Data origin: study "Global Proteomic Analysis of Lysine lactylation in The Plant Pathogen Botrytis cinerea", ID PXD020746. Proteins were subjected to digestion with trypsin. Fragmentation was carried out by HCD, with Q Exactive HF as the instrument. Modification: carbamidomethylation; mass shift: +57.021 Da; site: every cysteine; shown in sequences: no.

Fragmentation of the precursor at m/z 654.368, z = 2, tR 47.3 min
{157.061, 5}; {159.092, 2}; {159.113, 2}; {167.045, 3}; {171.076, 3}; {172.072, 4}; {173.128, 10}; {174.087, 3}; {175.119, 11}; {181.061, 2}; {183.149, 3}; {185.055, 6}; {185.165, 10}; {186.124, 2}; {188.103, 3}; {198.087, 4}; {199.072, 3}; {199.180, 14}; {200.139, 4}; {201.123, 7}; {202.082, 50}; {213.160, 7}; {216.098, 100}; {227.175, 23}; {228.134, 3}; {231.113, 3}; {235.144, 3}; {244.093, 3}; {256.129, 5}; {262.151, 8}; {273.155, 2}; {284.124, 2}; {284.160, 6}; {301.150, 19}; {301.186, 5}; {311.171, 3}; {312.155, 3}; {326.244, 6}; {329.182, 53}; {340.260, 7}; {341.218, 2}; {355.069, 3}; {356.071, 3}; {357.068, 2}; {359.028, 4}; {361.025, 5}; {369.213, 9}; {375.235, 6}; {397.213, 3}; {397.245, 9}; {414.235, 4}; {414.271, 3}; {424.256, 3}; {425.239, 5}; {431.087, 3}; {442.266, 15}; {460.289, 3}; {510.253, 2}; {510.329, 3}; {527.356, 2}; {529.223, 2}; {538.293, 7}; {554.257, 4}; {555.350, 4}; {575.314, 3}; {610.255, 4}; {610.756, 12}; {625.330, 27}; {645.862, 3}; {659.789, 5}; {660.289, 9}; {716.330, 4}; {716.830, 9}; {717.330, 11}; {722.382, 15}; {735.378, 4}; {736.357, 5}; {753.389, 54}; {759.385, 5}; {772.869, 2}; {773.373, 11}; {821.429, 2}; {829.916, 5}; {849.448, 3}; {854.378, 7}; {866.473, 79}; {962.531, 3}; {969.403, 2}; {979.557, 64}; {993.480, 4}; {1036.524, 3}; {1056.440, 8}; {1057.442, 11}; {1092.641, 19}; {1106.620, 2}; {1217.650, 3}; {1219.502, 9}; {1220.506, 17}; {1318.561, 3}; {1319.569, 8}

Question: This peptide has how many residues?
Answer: Residue count: 11.

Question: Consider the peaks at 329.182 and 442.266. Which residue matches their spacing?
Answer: The separation is 113.084, consistent with leucine or isoleucine (L/I) at residue mass 113.084.

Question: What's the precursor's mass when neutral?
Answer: Taking the proton mass 1.00728 off the m/z and then multiplying by 2 gives 1306.721 Da.

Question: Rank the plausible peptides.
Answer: TNILLQSYISR (99%)

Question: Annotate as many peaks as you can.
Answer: y1 = 175.119, y2 = 262.151, y3 = 375.235, y4 = 538.293, y5 = 625.330, y6 = 753.389, y7 = 866.473, y8 = 979.557, y9 = 1092.641, b2 = 216.098, b3 = 329.182, b4 = 442.266, b5 = 555.350, y6-18 = 735.378, y6-17 = 736.357, y7-17 = 849.448, y8-17 = 962.531, b2-18 = 198.087, b2-17 = 199.072, b3-18 = 311.171, b3-17 = 312.155, b4-18 = 424.256, b4-17 = 425.239, a2 = 188.103, a3 = 301.186, a4 = 414.271, a5 = 527.356, precursor-17(2+) = 645.862, int. IS-28 = 173.128, int. IL-28 = 199.180, int. NI-28 = 200.139, int. IS = 201.123, int. IL = 227.175, int. NI = 228.134, int. ILL = 340.260, int. NIL = 341.218
Probably co-isolated: SNVILLVYSDHYSYER, 3+, precursor 653.33. Ions: b2 = 202.082, b3 = 301.150, b4 = 414.235, y4 = 554.257, y6 = 854.378, y7 = 969.403, y8 = 1056.440, y9 = 1219.502, y10 = 1318.561